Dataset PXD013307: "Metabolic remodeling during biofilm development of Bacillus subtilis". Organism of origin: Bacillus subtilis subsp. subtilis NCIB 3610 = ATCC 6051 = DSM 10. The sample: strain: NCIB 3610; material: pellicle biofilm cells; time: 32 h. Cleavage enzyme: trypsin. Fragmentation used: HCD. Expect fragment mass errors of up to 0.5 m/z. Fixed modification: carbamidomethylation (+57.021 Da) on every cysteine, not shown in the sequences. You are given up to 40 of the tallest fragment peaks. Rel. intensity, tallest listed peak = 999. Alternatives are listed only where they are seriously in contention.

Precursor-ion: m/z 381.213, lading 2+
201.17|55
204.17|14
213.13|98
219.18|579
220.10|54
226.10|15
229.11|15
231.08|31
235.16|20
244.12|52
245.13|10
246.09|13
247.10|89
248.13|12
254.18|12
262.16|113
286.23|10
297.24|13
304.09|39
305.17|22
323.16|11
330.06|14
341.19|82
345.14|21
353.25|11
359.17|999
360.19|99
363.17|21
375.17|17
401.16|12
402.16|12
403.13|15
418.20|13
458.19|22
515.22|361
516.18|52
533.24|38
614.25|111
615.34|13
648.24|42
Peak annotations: y_2 at 262.16 | y_3 at 359.17 | y_4 at 458.19 | y_5 at 515.22 | y_6 at 614.25 | b_2 at 247.10 | b_3 at 304.09 | y_2-H2O at 244.12 | y_3-H2O at 341.19 | a_2 at 219.18 | y_3 iso1 at 360.19 | y_5 iso1 at 516.18
Match: FVGVPDK, probability 99%
Modifications: none
Chemical formula: C36H56N8O10
Calculated monoisotopic mass: 760.4119 Da
Matched intensity: 80%
Cleavages seen: 5 of 6
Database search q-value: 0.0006
Source protein: Protein translocase subunit SecDF (secDF, O32047)
Position in protein: 529-535